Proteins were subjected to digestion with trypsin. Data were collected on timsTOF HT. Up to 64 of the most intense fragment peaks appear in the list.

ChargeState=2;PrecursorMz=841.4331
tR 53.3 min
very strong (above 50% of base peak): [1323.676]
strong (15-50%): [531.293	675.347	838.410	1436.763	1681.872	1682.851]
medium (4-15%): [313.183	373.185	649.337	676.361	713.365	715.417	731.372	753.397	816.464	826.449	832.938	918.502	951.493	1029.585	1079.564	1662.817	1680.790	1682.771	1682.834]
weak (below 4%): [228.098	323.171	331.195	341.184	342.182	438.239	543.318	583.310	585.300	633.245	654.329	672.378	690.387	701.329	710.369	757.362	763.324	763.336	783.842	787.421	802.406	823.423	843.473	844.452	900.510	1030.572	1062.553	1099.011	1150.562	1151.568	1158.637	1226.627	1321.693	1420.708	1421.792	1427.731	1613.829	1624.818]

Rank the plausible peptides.
GTSLPFQIYGSPWTK (prob. 0.99)

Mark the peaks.
1323.676 → y11
838.410 → y7
675.347 → y6
1436.763 → y12
531.293 → y4
951.493 → y8
373.185 → int PFQ
1079.564 → y9
713.365 → b7-18
816.464 → a8
753.397 → y13-18^2+
731.372 → b7
649.337 → int PFQIY
826.449 → b8-18
1226.627 → y10
341.184 → b4-18
844.452 → b8
710.369 → y12-17^2+
585.300 → b6-18
1151.568 → b11
438.239 → b5-18
228.098 → b3-18
1624.818 → y14

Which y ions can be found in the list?
y4, y6, y7, y8, y9, y10, y11, y12 and y14.

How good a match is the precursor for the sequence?
Taking 841.4329 as the calculated m/z, the error equals +0.3 ppm.

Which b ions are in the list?
b7, b8 and b11.